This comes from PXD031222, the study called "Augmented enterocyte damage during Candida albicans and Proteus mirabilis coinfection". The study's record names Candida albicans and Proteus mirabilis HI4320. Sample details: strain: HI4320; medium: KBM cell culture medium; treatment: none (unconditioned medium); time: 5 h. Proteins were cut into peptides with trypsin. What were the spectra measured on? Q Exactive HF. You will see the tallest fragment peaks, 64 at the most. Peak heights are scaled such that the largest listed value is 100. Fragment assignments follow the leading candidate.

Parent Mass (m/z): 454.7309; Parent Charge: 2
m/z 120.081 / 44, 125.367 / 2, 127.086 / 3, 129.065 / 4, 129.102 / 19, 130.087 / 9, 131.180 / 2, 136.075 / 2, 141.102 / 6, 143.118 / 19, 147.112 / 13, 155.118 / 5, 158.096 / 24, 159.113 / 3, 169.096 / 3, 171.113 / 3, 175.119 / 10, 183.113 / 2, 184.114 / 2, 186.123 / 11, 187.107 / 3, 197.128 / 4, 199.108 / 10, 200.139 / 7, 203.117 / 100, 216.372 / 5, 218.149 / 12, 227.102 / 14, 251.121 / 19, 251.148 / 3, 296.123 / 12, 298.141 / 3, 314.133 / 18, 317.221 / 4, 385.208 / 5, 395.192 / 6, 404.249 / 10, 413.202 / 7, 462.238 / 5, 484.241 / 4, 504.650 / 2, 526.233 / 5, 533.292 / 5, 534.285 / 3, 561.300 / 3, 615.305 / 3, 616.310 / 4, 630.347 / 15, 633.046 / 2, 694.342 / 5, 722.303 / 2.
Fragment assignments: [(120.081, "F immonium"), (129.102, "y1-H2O"), (251.121, "a2"), (314.133, "PES internal"), (630.347, "y6"), (147.112, "y1"), (296.123, "PES-H2O internal"), (218.149, "y2"), (404.249, "y4"), (130.087, "y1-NH3"), (200.139, "y2-H2O"), (413.202, "PESV internal"), (533.292, "y5"), (317.221, "y3"), (484.241, "PESVA internal")]
Shortlist: {"FMPESVAK": "secure, 99%"}
Mods: none
Elemental formula: C41H65N9O12S
Error: -0.1 ppm
Share of listed intensity explained: 41%
Neutral mass: 907.447 Da